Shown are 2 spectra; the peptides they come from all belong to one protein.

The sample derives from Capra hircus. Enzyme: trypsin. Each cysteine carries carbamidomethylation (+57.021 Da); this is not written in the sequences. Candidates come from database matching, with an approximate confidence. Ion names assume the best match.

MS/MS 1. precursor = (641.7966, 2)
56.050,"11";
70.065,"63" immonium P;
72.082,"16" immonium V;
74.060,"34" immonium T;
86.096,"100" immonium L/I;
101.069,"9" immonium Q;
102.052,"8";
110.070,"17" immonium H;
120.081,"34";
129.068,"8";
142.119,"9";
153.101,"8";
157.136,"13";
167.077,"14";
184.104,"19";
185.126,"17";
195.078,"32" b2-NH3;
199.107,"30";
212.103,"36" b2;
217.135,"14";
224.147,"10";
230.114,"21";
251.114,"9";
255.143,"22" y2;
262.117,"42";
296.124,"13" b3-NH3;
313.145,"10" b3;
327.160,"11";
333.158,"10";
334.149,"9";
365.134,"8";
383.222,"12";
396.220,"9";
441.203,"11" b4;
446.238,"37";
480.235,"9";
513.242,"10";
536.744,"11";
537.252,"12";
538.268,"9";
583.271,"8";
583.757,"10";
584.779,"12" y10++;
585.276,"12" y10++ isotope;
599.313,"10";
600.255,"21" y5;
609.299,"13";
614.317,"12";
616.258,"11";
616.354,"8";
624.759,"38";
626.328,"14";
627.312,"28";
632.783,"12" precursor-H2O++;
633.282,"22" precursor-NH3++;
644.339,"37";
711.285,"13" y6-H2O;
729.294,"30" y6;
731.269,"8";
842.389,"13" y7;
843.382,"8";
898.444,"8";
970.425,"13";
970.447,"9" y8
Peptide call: NPTQLEGQCHV, confident

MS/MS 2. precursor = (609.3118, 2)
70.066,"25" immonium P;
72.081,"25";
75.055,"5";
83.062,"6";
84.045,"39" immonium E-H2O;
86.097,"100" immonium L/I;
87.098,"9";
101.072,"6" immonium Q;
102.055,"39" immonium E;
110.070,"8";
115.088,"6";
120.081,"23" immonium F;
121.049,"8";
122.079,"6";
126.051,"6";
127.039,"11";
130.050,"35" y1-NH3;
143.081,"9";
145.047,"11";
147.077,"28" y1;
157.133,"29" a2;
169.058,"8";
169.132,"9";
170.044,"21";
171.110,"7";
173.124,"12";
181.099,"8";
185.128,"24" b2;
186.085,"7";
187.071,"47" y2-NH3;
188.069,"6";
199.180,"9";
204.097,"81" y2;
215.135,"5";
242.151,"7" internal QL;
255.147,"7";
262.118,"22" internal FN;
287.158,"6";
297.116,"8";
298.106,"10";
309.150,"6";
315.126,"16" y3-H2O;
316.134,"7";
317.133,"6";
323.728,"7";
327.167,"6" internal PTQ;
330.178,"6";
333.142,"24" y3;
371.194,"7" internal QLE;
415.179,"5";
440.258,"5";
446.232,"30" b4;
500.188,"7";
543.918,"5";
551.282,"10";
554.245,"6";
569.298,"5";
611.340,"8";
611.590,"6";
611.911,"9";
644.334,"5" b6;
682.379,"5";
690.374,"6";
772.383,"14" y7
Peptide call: LAFNPTQLEGQ, confident

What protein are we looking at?
Beta-lactoglobulin (LGB, P02756).

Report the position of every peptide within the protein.
LAFNPTQLEGQ (167-177), NPTQLEGQCHV (170-180).

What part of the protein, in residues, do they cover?
14 of the 180 residues, or 8%.